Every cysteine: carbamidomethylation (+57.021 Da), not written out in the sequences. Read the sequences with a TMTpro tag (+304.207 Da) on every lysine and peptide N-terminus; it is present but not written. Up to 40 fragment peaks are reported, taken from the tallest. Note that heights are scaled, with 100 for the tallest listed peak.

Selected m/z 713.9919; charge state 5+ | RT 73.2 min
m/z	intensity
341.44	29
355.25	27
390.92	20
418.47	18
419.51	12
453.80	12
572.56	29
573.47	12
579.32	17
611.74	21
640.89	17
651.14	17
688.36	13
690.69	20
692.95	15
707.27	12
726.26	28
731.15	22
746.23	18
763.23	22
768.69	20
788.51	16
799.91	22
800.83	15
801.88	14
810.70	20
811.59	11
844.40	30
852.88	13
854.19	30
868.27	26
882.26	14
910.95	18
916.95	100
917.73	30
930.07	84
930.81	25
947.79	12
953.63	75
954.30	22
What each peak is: 355.25 is b4^2, 390.92 is b5^2, 418.47 is b1, 572.56 is b3, 573.47 is b3 13C, 640.89 is b10^2 or y9^2, 690.69 is b11^2, 692.95 is b17^3, 746.23 is y11^2, 810.70 is y12^2, 868.27 is b14^2 or y13^2, 916.95 is y14^2 or b15^2, 953.63 is y24^3
Call: LPGHAGSINEVAFHPDEPIIISASSDKR
Posterior probability: 0.99
Mods: only the fixed ones
Calculated mass: 3564.9186 Da
Error: +1.3 ppm
Bond coverage: 7 of 27
Neutral mass: 3564.923 Da
Order taken from the database: P2-G3, G6-V11, A12-D16, P18-R28

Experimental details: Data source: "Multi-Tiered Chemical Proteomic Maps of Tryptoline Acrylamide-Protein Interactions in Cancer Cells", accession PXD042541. The sample was prepared from Homo sapiens. The study maps protein targets of stereochemically defined, alkyne-tagged tryptoline acrylamide electrophiles (stereoprobes) in human cancer cells. It combines protein-directed and cysteine-directed activity-based protein profiling of compound-treated cells. Each run appears to combine several compound treatments in one multiplexed sample. Proteolysis was carried out with trypsin. The fragments were produced by CID. The fragment scans are low resolution (about ±0.5 m/z).